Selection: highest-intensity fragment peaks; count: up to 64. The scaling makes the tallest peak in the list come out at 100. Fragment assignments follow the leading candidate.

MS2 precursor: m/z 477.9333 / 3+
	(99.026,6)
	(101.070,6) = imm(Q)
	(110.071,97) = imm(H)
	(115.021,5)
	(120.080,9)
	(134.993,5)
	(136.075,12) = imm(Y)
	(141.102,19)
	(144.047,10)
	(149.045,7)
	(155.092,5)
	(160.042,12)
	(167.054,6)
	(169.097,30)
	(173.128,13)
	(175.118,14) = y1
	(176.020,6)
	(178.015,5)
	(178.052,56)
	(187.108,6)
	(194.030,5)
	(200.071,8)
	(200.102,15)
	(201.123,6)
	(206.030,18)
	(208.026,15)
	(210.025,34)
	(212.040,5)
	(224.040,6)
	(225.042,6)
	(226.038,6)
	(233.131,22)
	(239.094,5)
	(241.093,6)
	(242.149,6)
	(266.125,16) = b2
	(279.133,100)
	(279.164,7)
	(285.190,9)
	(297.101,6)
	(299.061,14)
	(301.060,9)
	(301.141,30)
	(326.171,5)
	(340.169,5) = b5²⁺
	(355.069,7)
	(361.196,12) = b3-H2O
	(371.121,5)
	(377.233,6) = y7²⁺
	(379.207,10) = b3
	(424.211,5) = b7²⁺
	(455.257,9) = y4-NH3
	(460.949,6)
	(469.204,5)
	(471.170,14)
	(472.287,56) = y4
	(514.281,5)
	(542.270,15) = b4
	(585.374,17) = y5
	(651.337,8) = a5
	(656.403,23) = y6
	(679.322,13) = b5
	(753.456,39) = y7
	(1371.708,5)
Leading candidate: HQLYHPALPSLR [99%]
PTMs: none
Chemical formula: C66H102N20O16
Calculated mass: 1430.7783 Da
Error: -0.1 ppm
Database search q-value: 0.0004
Protein match: Sperm microtubule inner protein 8 (Spmip8, Q6IMH0)
Organism: Mus musculus
Neutral mass: 1430.778 Da

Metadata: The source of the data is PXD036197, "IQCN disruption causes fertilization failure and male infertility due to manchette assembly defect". The sample was prepared from Mus musculus. Experimental condition: strain: C57BL/6J; material: testis; time: 8 weeks of age; extract: calmodulin immunoprecipitation eluate. Digestion protease: trypsin. Instrument = Q Exactive HF. Processing: isotope clusters collapsed and converted to charge 1; other peaks left as measured.